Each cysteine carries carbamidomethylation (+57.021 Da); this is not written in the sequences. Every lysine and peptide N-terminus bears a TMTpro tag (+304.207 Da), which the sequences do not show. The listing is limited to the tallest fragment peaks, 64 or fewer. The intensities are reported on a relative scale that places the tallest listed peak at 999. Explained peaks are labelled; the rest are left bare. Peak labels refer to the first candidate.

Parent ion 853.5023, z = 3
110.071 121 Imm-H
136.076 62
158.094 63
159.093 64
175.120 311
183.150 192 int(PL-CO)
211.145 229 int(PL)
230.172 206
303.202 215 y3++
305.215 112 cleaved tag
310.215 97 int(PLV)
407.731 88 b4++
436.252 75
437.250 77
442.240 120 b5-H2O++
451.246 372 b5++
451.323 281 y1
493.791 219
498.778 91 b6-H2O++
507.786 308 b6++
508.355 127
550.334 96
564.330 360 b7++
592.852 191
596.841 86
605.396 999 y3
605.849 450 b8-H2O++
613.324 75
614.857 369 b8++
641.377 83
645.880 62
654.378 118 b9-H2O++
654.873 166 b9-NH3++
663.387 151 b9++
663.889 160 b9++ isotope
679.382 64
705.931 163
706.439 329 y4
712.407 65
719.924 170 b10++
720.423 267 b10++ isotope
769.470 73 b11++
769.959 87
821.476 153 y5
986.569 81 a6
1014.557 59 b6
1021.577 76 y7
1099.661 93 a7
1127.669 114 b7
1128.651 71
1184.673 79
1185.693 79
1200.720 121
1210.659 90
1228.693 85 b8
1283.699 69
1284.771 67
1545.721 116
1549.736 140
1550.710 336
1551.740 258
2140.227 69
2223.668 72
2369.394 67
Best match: RESHSILTPLVSLDTPGK - 99%
PTMs: only the fixed ones; Molecular formula: C101[13C]14H194N26[15N]4O34; Theoretical neutral mass: 2557.4725 Da; Precursor error: +4.9 ppm; Intensity explained: 63%; Cleavages seen: 12 of 17; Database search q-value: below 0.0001; Organism: Mus musculus; Precursor neutral mass: 2557.485 Da; Order not fixed by the main ion series: R1-H4, S12-L13, P16-G17

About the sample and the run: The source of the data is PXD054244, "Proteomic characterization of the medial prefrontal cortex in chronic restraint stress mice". The sample is from Mus musculus. Recorded for this sample: material: medial prefrontal cortex. Proteins were subjected to digestion with trypsin. The instrument used was Orbitrap Fusion Lumos.